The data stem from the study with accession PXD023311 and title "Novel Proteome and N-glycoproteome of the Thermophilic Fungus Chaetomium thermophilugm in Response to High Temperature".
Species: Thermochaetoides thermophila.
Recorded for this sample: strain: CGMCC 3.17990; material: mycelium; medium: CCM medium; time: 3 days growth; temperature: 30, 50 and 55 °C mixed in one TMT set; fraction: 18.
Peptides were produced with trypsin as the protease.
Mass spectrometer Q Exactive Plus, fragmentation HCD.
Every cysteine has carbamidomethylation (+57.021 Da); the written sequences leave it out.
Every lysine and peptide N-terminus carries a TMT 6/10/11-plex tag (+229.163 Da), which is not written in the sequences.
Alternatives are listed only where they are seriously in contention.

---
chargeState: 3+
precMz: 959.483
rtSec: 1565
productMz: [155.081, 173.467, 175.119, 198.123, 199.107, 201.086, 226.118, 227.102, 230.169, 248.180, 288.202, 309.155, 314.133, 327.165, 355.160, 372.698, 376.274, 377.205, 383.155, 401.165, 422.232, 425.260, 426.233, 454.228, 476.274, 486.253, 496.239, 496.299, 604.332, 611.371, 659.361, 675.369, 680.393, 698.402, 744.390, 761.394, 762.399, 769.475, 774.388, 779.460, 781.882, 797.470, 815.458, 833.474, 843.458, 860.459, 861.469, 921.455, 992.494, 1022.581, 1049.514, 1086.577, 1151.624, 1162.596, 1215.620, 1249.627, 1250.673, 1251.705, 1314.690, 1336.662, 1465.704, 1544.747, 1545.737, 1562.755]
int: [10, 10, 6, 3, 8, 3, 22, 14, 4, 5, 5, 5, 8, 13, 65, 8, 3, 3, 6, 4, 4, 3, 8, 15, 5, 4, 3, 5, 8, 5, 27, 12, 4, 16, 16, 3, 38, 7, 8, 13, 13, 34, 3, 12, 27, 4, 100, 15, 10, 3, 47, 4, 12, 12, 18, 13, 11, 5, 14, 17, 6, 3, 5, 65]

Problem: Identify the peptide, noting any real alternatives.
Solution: M(ox)VQASVPGAEVPESSLGAFDYAHLR - confident, 99%

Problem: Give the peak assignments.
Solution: int. PG 155.081, y1+ 175.119, int. PE-CO 199.107, int. AE 201.086, int. PGA 226.118, int. PE 227.102, intact tag 230.169, y2+ 288.202, int. PES 314.133, int. PGAE 355.160, b1+ 377.205, int. PESS 401.165, y3+ 425.260, int. PGAEV 454.228, b2+ 476.274, y4+ 496.299, b3+ 604.332, b4-CH4SO+ 611.371, y5+ 659.361, b4+ 675.369, b5-CH4SO+ 698.402, b5-H2O+ 744.390, b5+ 762.399, y6+ 774.388, y14++ 781.882, b6-CH4SO+ 797.470, a6+ 833.474, b6-H2O+ 843.458, b6+ 861.469, y7+ 921.455, y8+ 992.494, b9-CH4SO+ 1022.581, y9+ 1049.514, b9+ 1086.577, b10-CH4SO+ 1151.624, y10+ 1162.596, b10+ 1215.620, y11+ 1249.627, b11+ 1314.690, y12+ 1336.662, y13+ 1465.704, y14-H2O+ 1544.747, y14-NH3+ 1545.737, y14+ 1562.755

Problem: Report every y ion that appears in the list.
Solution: y1, y2, y3, y4, y5, y6, y7, y8, y9, y10, y11, y12, y13 and y14.

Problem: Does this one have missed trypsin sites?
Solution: Count: 0.

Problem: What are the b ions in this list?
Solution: b1, b2, b3, b4, b5, b6, b9, b10 and b11.

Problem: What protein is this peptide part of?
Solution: Putative transcription factor (CTHT_0036900, G0S7M9, Chaetomium thermophilum), residues 40 to 64.